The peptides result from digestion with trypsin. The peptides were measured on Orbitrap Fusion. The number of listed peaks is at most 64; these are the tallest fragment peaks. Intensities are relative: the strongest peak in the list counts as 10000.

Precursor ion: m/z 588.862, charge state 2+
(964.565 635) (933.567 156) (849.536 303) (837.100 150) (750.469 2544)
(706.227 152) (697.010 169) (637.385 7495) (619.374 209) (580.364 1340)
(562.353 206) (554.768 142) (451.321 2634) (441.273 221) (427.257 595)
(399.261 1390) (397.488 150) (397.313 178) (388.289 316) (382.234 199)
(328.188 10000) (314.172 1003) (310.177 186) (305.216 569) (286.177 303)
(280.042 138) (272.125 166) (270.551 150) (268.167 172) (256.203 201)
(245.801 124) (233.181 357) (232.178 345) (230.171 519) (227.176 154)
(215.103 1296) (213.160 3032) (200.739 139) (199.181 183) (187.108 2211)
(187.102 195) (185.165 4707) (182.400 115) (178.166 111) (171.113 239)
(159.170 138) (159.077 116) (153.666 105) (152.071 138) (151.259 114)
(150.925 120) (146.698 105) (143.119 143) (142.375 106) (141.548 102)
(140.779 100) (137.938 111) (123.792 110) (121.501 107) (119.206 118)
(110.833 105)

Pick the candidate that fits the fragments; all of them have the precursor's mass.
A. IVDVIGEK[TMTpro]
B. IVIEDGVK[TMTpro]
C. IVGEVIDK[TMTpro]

(A)
Looking at matched b and y ions, we get 9 for A, 3 for B and 3 for C.

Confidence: confident
Fragment annotation: 143.119 [int IG-28], 171.113 [int IG], 185.165 [a2], 187.108 [int VD-28], 213.160 [b2], 215.103 [int VD], 305.216 [tag ion], 310.177 [b3-18], 314.172 [int VDV], 328.188 [b3], 399.261 [a4], 427.257 [b4], 451.321 [y1], 562.353 [y2-18], 580.364 [y2], 619.374 [y3-18], 637.385 [y3], 750.469 [y4], 849.536 [y5], 964.565 [y6]